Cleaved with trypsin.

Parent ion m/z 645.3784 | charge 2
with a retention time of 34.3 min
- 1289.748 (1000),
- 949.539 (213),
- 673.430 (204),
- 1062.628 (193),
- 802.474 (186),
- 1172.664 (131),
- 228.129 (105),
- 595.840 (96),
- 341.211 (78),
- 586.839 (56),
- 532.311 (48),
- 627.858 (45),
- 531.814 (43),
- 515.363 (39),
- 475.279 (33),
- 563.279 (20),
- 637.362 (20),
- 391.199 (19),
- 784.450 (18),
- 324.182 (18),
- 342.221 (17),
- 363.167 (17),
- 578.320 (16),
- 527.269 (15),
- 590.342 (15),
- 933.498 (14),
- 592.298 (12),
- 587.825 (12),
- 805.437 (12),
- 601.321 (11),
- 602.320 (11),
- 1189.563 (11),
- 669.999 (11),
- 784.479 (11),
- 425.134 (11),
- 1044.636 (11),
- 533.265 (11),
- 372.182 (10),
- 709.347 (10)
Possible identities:
- VQIFEGTVLKR - confident, 99%
PTMs: none; Chemical formula: C59H100N16O16; Calculated monoisotopic mass: 1288.7503 Da; Precursor mass error: -6.3 ppm; Bond coverage: 6 of 10; Precursor neutral mass: 1288.742 Da
Fragment ions:
475.279 → y8++
515.363 → y4
531.814 → y9++
532.311 → y9++ 13C
586.839 → y10-H2O++
595.840 → y10++
673.430 → y6
802.474 → y7
949.539 → y8
1062.628 → y9
1172.664 → y10-H2O
1289.748 → precursor